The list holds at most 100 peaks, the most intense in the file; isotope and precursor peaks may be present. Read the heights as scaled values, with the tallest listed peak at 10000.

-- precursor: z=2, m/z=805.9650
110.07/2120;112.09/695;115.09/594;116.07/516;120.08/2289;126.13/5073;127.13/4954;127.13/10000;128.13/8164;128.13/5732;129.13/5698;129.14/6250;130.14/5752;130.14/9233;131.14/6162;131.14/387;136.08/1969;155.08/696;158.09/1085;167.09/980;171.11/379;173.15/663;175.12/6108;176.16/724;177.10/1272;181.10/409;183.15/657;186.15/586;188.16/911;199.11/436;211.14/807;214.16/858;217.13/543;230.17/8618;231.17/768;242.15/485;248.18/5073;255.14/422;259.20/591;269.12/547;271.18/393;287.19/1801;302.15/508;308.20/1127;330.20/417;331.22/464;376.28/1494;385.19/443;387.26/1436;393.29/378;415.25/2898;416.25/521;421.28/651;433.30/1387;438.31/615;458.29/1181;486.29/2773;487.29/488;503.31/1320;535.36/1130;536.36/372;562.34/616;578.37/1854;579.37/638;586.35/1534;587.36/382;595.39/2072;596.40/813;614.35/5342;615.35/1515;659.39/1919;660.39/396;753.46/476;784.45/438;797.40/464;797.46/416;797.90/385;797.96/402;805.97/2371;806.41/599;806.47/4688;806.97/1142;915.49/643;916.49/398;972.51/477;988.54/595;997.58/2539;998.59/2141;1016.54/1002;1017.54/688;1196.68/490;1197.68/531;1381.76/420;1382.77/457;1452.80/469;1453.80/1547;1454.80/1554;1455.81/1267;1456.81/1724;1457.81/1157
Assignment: [+229.1629]-GQAQPFGTPPLLR, 99%
Modified residues: a TMT 6/10/11-plex tag on the N-terminus; Molecular formula: C71[13C]4H120N19[15N]O19; Monoisotopic mass: 1609.9143 Da; Error: +0.7 ppm; Intensity explained: 72%; Bonds covered: 8 of 12; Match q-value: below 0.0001; Precursor neutral mass: 1609.915 Da
Fragment matches: immonium R-NH3 at 112.09; immonium F at 120.08; reporter ion at 126.13; reporter ion at 127.13; reporter ion at 127.13; reporter ion at 128.13; reporter ion at 128.13; reporter ion at 129.13; reporter ion at 129.14; reporter ion at 130.14; reporter ion at 130.14; reporter ion at 131.14; reporter ion at 131.14; y1-NH3 at 158.09; y1 at 175.12; tag ion at 230.17; tag ion iso1 at 231.17; a1 at 259.20; y2-NH3 at 271.18; b1 at 287.19; int PFG at 302.15; int PPL at 308.20; a2 at 387.26; b2 at 415.25; b2 iso1 at 416.25; int PPLL at 421.28; a3 at 458.29; b3 at 486.29; b3 iso1 at 487.29; y5-NH3 at 578.37; y5-NH3 iso1 at 579.37; a4 at 586.35; a4 iso1 at 587.36; y5 at 595.39; y5 iso1 at 596.40; b4 at 614.35; b4 iso1 at 615.35; y7 at 753.46; prec-NH3(2+) at 797.46; prec-NH3(2+) iso1 at 797.96; prec(2+) at 805.97; b7 at 915.49; b7 iso1 at 916.49; a8 at 988.54; y9 at 997.58; y9 iso1 at 998.59; b8 at 1016.54; b8 iso1 at 1017.54; y11 at 1196.68; y11 iso1 at 1197.68

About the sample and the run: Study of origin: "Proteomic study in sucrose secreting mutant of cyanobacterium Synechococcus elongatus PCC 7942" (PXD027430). The sample is from Synechococcus elongatus PCC 7942 = FACHB-805. The sample: strain: PCC 7942. Enzyme used for proteolysis: trypsin. Instrument of acquisition: Q Exactive HF.